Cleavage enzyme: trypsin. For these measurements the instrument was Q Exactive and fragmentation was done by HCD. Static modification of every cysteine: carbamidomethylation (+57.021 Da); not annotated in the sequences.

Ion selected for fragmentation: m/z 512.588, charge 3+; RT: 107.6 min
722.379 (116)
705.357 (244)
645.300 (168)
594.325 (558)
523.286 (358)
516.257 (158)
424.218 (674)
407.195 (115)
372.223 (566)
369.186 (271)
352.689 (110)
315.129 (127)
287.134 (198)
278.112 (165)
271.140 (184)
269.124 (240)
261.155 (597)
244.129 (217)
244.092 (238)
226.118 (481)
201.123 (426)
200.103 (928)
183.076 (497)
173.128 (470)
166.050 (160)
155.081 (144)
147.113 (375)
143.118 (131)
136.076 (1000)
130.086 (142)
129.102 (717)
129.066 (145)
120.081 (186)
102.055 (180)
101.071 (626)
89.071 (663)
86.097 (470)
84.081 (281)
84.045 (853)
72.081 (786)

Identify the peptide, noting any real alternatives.
RPDFEQYIDPQK 99%

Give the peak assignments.
147.11 is y1; 372.22 is y3; 244.13 is y4++; 369.19 is b3; 516.26 is b4; 645.30 is b5; 129.10 is y1-H2O; 130.09 is y1-NH3; 84.05 is immonium E-H2O; 84.08 is immonium K-NH3; 86.10 is immonium L/I; 101.07 is immonium Q; 102.06 is immonium E; 120.08 is immonium F; 136.08 is immonium Y

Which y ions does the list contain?
y1, y3 and y4.

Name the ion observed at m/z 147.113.
The ion observed at m/z 147.113 is y1. It represents the last residue (K), charge 1+.

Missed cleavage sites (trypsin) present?
The peptide contains none.

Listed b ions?
b3, b4 and b5.